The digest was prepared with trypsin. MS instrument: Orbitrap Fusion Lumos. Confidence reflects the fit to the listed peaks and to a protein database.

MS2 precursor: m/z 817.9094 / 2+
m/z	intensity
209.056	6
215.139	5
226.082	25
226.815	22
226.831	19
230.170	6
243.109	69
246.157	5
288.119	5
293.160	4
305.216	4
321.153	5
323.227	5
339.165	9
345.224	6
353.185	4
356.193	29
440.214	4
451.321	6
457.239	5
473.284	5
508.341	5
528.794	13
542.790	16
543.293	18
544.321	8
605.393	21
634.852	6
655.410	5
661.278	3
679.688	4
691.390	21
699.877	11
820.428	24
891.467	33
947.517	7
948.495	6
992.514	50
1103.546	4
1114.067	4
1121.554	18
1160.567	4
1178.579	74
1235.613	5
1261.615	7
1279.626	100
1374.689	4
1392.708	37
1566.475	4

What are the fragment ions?
215.139,internal-LT
226.082,b2-NH3
243.109,b2
246.157,y2
288.119,internal-TGE
339.165,b3-NH3
345.224,y3
356.193,b3
440.214,b4-NH3
457.239,b4
473.284,y4
544.321,y5
691.390,y6
820.428,y7
891.467,y8
992.514,y9
1103.546,y10-H2O
1121.554,y10
1160.567,y11-H2O
1178.579,y11
1261.615,y12-H2O
1279.626,y12
1374.689,y13-H2O
1392.708,y13

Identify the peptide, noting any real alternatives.
NQLTGETAEFAQVAR - 0.99